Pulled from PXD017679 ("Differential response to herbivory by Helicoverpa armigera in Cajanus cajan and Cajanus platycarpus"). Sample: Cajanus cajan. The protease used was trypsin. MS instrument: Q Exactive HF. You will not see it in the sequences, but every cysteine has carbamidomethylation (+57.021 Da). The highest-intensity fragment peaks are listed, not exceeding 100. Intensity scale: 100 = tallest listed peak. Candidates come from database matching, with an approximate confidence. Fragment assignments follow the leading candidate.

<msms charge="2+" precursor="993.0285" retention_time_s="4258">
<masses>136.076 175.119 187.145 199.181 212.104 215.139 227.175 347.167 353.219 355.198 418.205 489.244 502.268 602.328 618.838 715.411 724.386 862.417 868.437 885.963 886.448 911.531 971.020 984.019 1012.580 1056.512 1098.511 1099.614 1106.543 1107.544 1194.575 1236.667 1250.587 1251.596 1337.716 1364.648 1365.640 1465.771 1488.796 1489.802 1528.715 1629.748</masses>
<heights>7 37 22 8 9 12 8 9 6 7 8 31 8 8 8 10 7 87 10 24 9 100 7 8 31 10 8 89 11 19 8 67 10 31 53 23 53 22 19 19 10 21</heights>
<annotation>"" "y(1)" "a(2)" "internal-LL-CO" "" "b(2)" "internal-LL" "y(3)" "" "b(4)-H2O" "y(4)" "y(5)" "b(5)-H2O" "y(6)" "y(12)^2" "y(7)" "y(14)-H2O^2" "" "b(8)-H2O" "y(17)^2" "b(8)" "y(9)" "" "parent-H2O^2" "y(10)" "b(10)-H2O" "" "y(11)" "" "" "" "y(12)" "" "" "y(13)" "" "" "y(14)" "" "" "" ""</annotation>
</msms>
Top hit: TITGFQTHSTPVLLAAGDR - 99%
Error: +2.3 ppm
Explained intensity: 64%
Bond coverage: 13 of 18
Organism: Cajanus cajan
Order not shown by the fragments: T1-I2, T3-F5, P11-V12, G17-D18